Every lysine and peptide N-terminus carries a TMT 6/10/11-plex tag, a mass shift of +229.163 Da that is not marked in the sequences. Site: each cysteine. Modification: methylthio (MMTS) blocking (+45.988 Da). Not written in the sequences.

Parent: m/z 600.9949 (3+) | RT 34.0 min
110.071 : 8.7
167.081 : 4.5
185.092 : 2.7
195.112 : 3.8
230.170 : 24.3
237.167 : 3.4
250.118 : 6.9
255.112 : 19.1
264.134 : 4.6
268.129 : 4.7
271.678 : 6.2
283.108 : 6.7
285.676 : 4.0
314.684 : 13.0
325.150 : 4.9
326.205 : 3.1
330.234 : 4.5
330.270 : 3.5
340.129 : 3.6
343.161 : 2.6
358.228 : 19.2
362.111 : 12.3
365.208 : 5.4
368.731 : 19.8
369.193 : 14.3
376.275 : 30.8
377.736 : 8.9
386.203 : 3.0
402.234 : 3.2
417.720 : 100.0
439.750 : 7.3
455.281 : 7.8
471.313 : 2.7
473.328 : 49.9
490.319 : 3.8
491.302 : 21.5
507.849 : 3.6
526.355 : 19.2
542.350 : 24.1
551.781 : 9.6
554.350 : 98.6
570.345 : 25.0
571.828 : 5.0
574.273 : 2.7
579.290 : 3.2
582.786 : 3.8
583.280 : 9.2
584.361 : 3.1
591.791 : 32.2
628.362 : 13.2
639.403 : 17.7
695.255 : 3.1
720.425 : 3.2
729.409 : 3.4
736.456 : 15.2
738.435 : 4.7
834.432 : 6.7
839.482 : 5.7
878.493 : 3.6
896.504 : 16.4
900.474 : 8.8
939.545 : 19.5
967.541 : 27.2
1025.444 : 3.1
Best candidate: GAPVPSTGAPPS(ph)PK (prob. 0.99)
Mods: phosphorylation on S12; Monoisotopic mass: 1799.9588 Da; Precursor mass error: +2.2 ppm; Explained intensity: 68%; Bond coverage: 10 of 13; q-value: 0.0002; Protein: Nascent polypeptide-associated complex subunit alpha, muscle-specific form (Naca, P70670); Protein's organism: Mus musculus; Observed mass: 1799.963 Da
Interpreted peaks:
- y(1), 376.28
- y(2), 473.33
- y(2)++, 237.17
- y(4)++, 369.19
- y(5), 834.43
- y(5)++, 417.72
- b(2), 358.23
- b(3), 455.28
- b(4), 554.35
- b(6), 738.44
- b(7), 839.48
- b(8), 896.50
- b(9), 967.54
- y(3)-H3PO4, 542.35
- y(3)-H3PO4++, 271.68
- y(4)-H3PO4, 639.40
- y(5)-H3PO4, 736.46
- y(5)-H3PO4++, 368.73
- b(6)-H2O, 720.43
- b(8)-H2O, 878.49
- a(2), 330.23
- a(4), 526.36
- a(9), 939.55
- int. PS-H2O, 167.08
- int. PS, 185.09
- int. PP, 195.11
- int. PSTG, 343.16
- int. PPS(ph), 362.11
- cleaved tag, 230.17

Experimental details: Derived from Mus musculus. Sample details: strain: C57BL/6J; material: quadriceps muscle; extract: TiO2 phosphopeptide enrichment (acetyl-lysine flow-through); sex: male; mixed groups: young, aged, aged + Corylin, pooled reference. The digest was prepared with trypsin. Note that the instrument was Orbitrap Fusion Lumos.